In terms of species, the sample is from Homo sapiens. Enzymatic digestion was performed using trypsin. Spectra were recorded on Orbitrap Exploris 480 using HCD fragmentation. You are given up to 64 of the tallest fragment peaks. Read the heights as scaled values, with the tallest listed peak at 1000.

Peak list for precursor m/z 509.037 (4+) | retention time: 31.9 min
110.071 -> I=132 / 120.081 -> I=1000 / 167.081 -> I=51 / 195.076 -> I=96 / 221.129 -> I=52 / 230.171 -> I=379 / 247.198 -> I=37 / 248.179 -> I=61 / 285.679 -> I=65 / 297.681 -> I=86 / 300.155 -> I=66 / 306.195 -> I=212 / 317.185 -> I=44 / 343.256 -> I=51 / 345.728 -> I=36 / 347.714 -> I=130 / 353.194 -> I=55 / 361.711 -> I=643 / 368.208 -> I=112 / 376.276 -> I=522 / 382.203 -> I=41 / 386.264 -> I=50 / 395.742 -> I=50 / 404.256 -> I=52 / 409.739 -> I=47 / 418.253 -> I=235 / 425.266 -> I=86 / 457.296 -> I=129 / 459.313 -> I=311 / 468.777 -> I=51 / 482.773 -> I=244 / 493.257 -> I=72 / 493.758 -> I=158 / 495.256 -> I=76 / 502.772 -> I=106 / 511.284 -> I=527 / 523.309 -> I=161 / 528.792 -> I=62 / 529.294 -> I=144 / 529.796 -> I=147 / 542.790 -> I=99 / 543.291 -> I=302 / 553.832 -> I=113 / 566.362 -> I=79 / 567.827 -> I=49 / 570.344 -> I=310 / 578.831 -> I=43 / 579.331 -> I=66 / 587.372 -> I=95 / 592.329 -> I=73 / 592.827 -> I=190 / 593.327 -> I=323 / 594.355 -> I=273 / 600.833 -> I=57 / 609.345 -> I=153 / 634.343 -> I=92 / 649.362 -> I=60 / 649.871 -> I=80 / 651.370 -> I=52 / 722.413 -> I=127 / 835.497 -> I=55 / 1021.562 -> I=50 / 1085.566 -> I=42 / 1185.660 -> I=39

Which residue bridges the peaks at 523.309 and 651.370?
The match is glutamine (Q): gap 128.061, residue mass 128.059.

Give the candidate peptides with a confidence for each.
[TMT6plex]-LNHQLEGLTFQM[Oxidation]K[TMT6plex] (prob. 99%)

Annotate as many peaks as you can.
110.071: immonium H
120.081: immonium F
230.171: cleaved tag
297.681: b3++
300.155: int. LEG
343.256: b1
353.194: b4-NH3++
361.711: b4++
376.276: y1
409.739: b5-NH3++
418.253: b5++
457.296: b2
459.313: y2-CH4SO
482.773: b6++
502.772: b7-NH3++
511.284: b7++
523.309: y2
566.362: a3
567.827: b8++
587.372: y3-CH4SO
594.355: b3
609.345: b9-H2O++
634.343: y3-NH3
651.370: y3
722.413: b4
835.497: b5
1021.562: b7